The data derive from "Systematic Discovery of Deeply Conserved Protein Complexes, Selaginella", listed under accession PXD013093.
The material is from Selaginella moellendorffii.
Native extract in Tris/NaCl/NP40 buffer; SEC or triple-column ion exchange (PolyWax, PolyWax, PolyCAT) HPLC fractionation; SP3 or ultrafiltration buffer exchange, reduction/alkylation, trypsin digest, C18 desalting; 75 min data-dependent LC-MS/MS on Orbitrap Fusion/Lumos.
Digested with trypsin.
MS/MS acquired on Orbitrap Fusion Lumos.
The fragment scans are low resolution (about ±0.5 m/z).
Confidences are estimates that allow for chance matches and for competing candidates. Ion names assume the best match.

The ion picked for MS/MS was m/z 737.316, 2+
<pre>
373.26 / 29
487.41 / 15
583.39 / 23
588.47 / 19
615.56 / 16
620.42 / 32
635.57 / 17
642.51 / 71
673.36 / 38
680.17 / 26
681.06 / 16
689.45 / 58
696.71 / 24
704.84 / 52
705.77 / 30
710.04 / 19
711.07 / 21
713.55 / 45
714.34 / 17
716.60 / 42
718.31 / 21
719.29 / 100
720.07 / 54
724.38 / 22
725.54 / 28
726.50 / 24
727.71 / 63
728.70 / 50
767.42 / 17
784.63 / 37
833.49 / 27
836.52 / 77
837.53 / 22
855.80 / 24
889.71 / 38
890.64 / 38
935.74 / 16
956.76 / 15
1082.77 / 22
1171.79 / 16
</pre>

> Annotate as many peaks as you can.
[(373.26, "y3"), (487.41, "y4"), (588.47, "y5"), (615.56, "y10 2+"), (620.42, "b5-H2O"), (689.45, "y6"), (767.42, "b6-H2O"), (836.52, "y7"), (837.53, "y7 iso1"), (935.74, "y8"), (1082.77, "y9")]

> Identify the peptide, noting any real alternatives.
1) EDM[Oxidation]FVM[Oxidation]TTNPEK	almost certain, 99%